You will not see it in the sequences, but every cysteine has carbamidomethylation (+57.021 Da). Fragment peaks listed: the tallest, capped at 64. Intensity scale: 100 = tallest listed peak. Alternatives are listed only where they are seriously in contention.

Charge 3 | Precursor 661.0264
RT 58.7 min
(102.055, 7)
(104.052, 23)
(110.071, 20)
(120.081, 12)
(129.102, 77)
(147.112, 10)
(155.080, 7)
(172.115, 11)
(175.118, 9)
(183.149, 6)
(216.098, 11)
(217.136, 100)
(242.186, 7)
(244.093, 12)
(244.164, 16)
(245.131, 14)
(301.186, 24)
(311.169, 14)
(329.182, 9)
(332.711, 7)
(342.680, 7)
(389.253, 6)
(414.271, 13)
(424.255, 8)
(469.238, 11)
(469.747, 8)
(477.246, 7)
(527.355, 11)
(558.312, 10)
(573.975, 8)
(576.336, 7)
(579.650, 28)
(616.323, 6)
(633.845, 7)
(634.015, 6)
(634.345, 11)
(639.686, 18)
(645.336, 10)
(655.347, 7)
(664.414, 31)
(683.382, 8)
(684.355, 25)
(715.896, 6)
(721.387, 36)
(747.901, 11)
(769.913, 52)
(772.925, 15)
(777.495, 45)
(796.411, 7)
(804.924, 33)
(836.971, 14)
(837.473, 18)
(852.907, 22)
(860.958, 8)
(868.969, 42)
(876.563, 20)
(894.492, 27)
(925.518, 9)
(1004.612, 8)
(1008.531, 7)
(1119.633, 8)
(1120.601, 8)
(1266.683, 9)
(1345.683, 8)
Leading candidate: MIKNEVDM[Oxidation]QVLHLLGPK
ID confidence: 0.99
PTMs: oxidation on M8; Chemical formula: C87H149N23O25S2; Calculated mass: 1980.0536 Da; Explained intensity: 64%; Taxon: Homo sapiens
Interpreted peaks:
(102.055, 7) immonium E
(104.052, 23) immonium M
(110.071, 20) immonium H
(120.081, 12) n/a
(129.102, 77) y1-H2O
(147.112, 10) y1
(155.080, 7) int GP
(172.115, 11) n/a
(175.118, 9) n/a
(183.149, 6) n/a
(216.098, 11) int NE-CO
(217.136, 100) a2
(242.186, 7) int IK
(244.093, 12) int NE
(244.164, 16) y2
(245.131, 14) b2
(301.186, 24) y3
(311.169, 14) n/a
(329.182, 9) n/a
(332.711, 7) y6++
(342.680, 7) n/a
(389.253, 6) y7++
(414.271, 13) y4
(424.255, 8) n/a
(469.238, 11) n/a
(469.747, 8) n/a
(477.246, 7) n/a
(527.355, 11) y5
(558.312, 10) n/a
(573.975, 8) n/a
(576.336, 7) y10++
(579.650, 28) y15+++
(616.323, 6) n/a
(633.845, 7) y11++
(634.015, 6) n/a
(634.345, 11) n/a
(639.686, 18) n/a
(645.336, 10) n/a
(655.347, 7) precursor-NH3+++
(664.414, 31) y6
(683.382, 8) y12++
(684.355, 25) n/a
(715.896, 6) n/a
(721.387, 36) n/a
(747.901, 11) y13++
(769.913, 52) n/a
(772.925, 15) y14-CH4SO++
(777.495, 45) y7
(796.411, 7) y14-NH3++
(804.924, 33) y14++
(836.971, 14) y15-CH4SO++
(837.473, 18) y15-CH4SO++ M+1
(852.907, 22) n/a
(860.958, 8) n/a
(868.969, 42) y15++
(876.563, 20) y8
(894.492, 27) n/a
(925.518, 9) y16++
(1004.612, 8) y9
(1008.531, 7) n/a
(1119.633, 8) n/a
(1120.601, 8) n/a
(1266.683, 9) y11
(1345.683, 8) n/a

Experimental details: The specimen is from Homo sapiens. The digesting enzyme was trypsin. Which fragmentation method? HCD.